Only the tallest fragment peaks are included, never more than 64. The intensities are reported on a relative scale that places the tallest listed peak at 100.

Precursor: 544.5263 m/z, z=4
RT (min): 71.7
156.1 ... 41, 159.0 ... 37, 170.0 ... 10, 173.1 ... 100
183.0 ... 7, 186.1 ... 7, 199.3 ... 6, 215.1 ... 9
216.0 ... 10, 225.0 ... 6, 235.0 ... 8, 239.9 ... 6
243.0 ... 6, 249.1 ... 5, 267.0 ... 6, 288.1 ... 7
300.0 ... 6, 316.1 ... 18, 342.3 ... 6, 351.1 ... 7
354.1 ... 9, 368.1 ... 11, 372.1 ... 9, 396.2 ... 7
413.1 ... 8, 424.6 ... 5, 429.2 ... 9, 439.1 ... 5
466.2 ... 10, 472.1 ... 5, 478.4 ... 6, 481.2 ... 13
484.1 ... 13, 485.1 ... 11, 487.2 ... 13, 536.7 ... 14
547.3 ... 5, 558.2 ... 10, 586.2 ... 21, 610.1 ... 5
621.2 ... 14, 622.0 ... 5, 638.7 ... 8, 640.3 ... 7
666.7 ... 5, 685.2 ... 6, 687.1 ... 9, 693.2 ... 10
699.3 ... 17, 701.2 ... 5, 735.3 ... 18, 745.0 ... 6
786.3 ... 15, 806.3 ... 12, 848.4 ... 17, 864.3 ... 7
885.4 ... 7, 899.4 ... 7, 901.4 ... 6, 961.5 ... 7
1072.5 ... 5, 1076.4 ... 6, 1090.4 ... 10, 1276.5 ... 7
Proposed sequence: TVGGKEDVIWELLNHAQEH
Confidence in the match: high, 99%
PTMs: none
Calculated mass: 2174.0756 Da
Share of listed intensity explained: 55%
Backbone bonds with an ion: 11 of 18
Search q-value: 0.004
Peptide ends: one end was not made by the enzyme
Order not fixed by the main ion series: T1-D7, Q17-E18
Peak labels: 156.1 y1, 159.0 immonium W, 173.1 a2, 183.0 b2-18, 267.0 y2-18, 368.1 y6^2, 413.1 y3, 424.6 y7^2, 466.2 y4-18, 481.2 y8^2, 484.1 y4, 536.7 y9-18^2, 621.2 y5, 622.0 y5 isotope, 638.7 y10^2, 687.1 b7, 735.3 y6, 745.0 y12^2, 786.3 b8, 848.4 y7, 899.4 b9, 961.5 y8, 1072.5 y9-18, 1090.4 y9, 1276.5 y10

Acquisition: The digesting enzyme was trypsin. Fragmentation type: HCD. Fragment masses are of low resolution, good to about 0.5 m/z.